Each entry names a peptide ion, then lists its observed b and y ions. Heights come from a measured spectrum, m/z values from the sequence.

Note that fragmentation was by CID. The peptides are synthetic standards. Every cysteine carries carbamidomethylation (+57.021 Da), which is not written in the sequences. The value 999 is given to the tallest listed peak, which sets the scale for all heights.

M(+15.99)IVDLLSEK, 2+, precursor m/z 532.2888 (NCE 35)
(261.13,170) b_2;(276.16,20) y_2;(360.20,240) b_3;(363.19,200) y_3;(402.23,20) y_7(2+);(475.22,50) b_4;(476.27,130) y_4;(588.31,50) b_5;
(589.36,100) y_5;(701.39,80) b_6;(704.38,480) y_6;(788.42,10) b_7;(803.45,999) y_7;(916.53,40) y_8;(917.46,20) b_8

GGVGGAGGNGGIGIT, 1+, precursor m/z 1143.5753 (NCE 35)
(399.20,10) b_6;(456.22,21) b_7;(513.24,31) b_8;(627.28,82) b_9;(631.34,41) y_7;(684.31,41) b_10;(688.36,51) y_8;(741.33,51) b_11;
(745.38,185) y_9;(816.42,72) y_10;(854.41,330) b_12;(873.44,124) y_11;(911.43,134) b_13;(930.46,422) y_12;(1024.52,999) b_14;(1029.53,103) y_13;
(1086.55,10) y_14

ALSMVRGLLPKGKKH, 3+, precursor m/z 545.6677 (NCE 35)
(156.08,30) y_1;(347.72,70) y_6(2+);(404.26,10) y_7(2+);(412.27,10) y_3;(469.29,30) y_4;(519.81,20) b_10(2+);(597.38,10) y_5;(616.90,20) y_11(2+);
(658.37,30) b_6;(676.42,160) b_13(2+);(682.42,20) y_12(2+);(694.44,80) y_6;(725.94,320) y_13(2+);(740.46,999) b_14(2+);(782.48,10) y_14(2+);(828.48,40) b_8;
(941.56,110) b_9

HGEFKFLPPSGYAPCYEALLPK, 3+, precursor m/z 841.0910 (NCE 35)
(244.17,20) y_2;(357.25,20) y_3;(470.33,10) y_4;(471.20,20) b_4;(478.75,40) b_8(2+);(527.28,10) b_9(2+);(541.37,20) y_5;(545.78,190) y_9(2+);
(570.80,40) b_10(2+);(581.30,50) y_10(2+);(599.29,50) b_5;(670.41,20) y_6;(680.84,200) b_12(2+);(716.36,999) b_13(2+);(734.86,20) y_13(2+);(746.36,20) b_6;
(764.88,30) b_14(2+);(783.39,40) y_14(2+);(831.91,569) y_15(2+);(833.48,130) y_7;(859.45,320) b_7;(888.46,30) y_16(2+);(926.43,30) b_16(2+);(956.50,20) b_8;
(961.99,10) y_17(2+);(990.95,30) b_17(2+);(993.51,50) y_8;(1026.47,60) b_18(2+);(1053.55,20) b_9;(1083.01,180) b_19(2+);(1090.56,689) y_9;(1099.57,40) y_19(2+);
(1139.55,370) b_20(2+);(1140.58,140) b_10;(1161.60,100) y_10;(1164.09,40) y_20(2+);(1192.60,100) y_21(2+);(1197.61,20) b_11;(1324.66,20) y_11;(1360.67,30) b_12;
(1381.68,30) y_12;(1431.71,110) b_13;(1468.71,20) y_13;(1565.77,40) y_14;(1662.82,20) y_15